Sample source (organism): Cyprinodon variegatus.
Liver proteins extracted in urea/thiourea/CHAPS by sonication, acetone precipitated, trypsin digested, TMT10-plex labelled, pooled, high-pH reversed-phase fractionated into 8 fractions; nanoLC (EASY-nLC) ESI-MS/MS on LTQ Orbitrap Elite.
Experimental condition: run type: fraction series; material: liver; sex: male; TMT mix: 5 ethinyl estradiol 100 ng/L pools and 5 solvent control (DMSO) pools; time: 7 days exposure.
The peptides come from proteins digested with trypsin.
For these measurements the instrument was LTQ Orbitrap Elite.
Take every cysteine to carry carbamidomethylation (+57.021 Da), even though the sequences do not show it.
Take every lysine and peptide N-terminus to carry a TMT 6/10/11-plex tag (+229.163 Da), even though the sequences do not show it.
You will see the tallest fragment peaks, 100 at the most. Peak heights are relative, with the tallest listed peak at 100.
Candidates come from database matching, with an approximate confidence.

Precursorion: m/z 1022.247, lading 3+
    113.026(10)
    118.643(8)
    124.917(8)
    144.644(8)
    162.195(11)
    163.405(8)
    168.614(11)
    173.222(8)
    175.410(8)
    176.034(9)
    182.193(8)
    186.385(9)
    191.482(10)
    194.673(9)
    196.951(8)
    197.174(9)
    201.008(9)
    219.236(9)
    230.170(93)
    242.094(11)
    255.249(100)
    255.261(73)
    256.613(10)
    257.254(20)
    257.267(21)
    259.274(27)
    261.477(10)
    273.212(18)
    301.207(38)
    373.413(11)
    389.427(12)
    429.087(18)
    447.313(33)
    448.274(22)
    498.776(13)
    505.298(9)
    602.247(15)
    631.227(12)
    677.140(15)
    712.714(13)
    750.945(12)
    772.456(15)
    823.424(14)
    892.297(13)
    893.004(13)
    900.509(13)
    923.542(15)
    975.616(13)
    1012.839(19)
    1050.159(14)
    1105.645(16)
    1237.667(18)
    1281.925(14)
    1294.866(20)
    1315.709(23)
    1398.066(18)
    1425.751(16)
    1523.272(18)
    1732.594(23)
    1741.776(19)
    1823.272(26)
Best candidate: AFGPGLQSSGLAVGKPTEFTVDAK
Confidence: 0.90
Other candidates: none
Formula: C131[13C]12H229N30[15N]3O40
Calculated mass: 3063.7213 Da
Intensity explained: 24%
Bond coverage: 7 of 23
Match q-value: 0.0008
Source protein: Calponin-homology (CH) domain-containing protein (A0A3Q2E459)
Precursor neutral mass: 3063.719 Da
Stretches of unproven order: P4-L6, S8-A12, V13-D22, A23-K24
Assigned peaks: 230.170 tag ion | 273.212 a1 | 301.207 b1 | 447.313 y2 | 448.274 b2 | 505.298 b3 | 772.456 b6 | 900.509 b7 | 1315.709 b12